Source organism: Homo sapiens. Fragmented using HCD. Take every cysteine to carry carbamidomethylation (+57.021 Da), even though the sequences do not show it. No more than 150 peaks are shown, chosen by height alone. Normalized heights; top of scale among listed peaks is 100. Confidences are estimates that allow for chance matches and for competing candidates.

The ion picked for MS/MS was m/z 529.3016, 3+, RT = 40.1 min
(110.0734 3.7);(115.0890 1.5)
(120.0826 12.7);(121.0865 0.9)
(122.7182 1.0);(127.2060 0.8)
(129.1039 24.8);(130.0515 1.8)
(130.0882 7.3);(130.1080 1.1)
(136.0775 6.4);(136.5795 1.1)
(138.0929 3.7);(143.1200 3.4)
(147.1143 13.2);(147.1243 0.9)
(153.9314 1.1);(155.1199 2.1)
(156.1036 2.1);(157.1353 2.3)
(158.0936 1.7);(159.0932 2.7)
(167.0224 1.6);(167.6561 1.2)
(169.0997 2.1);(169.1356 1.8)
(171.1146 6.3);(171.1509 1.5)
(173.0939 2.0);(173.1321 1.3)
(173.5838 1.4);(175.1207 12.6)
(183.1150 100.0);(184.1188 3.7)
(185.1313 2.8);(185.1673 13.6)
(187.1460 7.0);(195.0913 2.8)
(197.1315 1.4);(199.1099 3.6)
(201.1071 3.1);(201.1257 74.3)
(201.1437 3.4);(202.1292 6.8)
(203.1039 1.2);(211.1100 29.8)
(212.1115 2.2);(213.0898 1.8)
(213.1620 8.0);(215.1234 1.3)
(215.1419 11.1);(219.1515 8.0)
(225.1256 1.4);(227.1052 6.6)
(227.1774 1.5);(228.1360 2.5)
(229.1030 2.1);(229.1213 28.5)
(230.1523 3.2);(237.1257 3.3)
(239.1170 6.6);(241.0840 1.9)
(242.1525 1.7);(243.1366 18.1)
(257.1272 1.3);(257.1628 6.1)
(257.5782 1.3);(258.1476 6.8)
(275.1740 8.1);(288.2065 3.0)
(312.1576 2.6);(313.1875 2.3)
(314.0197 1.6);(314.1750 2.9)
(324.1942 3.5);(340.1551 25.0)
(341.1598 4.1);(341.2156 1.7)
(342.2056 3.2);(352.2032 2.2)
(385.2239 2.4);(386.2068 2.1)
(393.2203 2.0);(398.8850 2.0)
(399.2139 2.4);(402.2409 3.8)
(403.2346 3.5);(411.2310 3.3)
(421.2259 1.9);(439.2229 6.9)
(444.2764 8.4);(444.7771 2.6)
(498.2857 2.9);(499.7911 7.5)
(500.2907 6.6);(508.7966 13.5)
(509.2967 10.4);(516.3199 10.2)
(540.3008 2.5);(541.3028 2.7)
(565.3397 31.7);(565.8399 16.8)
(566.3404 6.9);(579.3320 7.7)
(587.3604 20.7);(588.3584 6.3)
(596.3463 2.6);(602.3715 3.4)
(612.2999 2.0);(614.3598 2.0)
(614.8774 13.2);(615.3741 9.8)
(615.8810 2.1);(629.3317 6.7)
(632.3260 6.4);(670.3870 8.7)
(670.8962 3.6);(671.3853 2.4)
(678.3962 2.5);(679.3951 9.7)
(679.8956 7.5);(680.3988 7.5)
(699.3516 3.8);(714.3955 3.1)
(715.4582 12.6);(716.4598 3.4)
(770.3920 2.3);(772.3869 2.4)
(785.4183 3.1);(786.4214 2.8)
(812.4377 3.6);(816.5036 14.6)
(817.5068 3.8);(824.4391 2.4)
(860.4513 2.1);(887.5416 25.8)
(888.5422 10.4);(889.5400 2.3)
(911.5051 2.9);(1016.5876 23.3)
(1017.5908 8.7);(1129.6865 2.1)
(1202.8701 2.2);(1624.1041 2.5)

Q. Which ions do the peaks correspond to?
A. a2 at 201.13, y10 2+ at 565.34, b2-H2O at 211.11, b2 at 229.12, y8 at 887.54, b3-H2O at 340.16, y9 at 1016.59, y5 at 587.36, int. IE at 243.14, y10 2+ isotope at 565.84, y7 at 816.50, int. VI-CO at 185.17, y9 2+ at 508.80, y11 2+ at 614.88, y6 at 715.46, int. IE-CO at 215.14, y9 2+ isotope at 509.30, y8 isotope at 888.54, y11 2+ isotope at 615.37, y12 2+ at 679.40, y12-H2O 2+ at 670.39, y9 isotope at 1017.59, y8 2+ at 444.28, int. VI at 213.16, y12 2+ isotope at 679.90, y12 2+ 2nd isotope at 680.40, y9-H2O 2+ at 499.79, b4-H2O at 439.22, y10 2+ 2nd isotope at 566.34, a2 isotope at 202.13, y9-H2O 2+ isotope at 500.29, y5 isotope at 588.36, b3-H2O isotope at 341.16, y7 isotope at 817.51, int. EVI-H2O at 324.19, y6 isotope at 716.46, int. EVI at 342.21, int. TK at 230.15, int. IEA at 314.18, int. AL at 185.13, y8 2+ isotope at 444.78, b7 at 770.39, int. AL-CO at 157.14, y8 2nd isotope at 889.54, b2-H2O isotope at 212.11, y10 at 1129.69, y11 2+ 2nd isotope at 615.88, int. AT at 173.09, y1-NH3 at 130.05, int. LQ at 242.15, int. IE-H2O at 225.13, y2-H2O at 257.13

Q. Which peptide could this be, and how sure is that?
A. EVEVIEATKKALQQ
Posterior probability: 95%

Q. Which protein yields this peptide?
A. Tektin-2 (TEKT2, Q9UIF3), residues 140 to 153.

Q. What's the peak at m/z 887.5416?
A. You are looking at y8 at m/z 887.5416, which corresponds to the last 8 residues (ATKKALQQ), charge 1+.

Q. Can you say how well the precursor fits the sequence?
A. Referenced to the computed m/z of 529.2980, the error is +6.7 ppm.